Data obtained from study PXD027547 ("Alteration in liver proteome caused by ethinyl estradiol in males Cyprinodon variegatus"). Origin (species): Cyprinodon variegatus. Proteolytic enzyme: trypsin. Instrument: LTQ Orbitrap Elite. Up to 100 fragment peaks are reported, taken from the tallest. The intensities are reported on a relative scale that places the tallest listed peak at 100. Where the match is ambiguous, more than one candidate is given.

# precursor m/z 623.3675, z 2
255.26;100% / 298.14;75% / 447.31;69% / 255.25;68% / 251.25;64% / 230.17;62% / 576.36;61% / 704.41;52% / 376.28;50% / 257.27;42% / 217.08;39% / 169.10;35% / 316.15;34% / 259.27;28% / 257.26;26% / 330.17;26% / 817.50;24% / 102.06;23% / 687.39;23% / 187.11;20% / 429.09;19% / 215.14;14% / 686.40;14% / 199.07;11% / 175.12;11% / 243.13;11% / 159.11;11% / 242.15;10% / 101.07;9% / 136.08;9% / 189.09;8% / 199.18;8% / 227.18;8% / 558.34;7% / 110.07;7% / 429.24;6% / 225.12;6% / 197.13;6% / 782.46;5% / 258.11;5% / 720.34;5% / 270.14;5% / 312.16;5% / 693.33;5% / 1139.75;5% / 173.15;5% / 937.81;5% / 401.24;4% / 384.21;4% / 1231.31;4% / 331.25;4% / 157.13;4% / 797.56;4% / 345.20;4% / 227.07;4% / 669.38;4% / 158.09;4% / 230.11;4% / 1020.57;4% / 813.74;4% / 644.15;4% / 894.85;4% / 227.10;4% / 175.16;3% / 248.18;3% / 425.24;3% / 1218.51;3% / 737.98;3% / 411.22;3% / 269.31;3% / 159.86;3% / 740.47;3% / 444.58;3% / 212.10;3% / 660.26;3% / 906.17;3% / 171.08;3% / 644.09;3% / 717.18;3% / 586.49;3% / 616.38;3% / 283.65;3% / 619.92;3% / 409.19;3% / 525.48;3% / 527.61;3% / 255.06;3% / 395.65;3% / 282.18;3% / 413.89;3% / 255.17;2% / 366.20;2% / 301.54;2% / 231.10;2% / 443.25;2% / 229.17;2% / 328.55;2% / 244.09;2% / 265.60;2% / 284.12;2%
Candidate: VSELLQEAK[+229.1629]
Match probability: 0.99
PTMs: a TMT 6/10/11-plex tag on K9
Formula: C52[13C]4H97N12[15N]O18
Precursor error: +2.0 ppm
Cleavages seen: 7 of 8
Protein match: Formimidoyltransferase-cyclodeaminase (A0A3Q2GP33)
Precursor neutral mass: 1244.720 Da
Order not shown by the fragments: V1-S2
Annotation: y1 at 376.28, y2 at 447.31, y3 at 576.36, y4 at 704.41, y5 at 817.50, b2 at 187.11, b3 at 316.15, b4 at 429.24, y3-18 at 558.34, y4-18 at 686.40, y4-17 at 687.39, b2-18 at 169.10, b3-18 at 298.14, b4-18 at 411.22, a2 at 159.11, a4 at 401.24, internal SEL-18 at 312.16, internal SEL at 330.17, internal SELL at 443.25, immonium Q at 101.07, immonium E at 102.06, whole tag at 230.17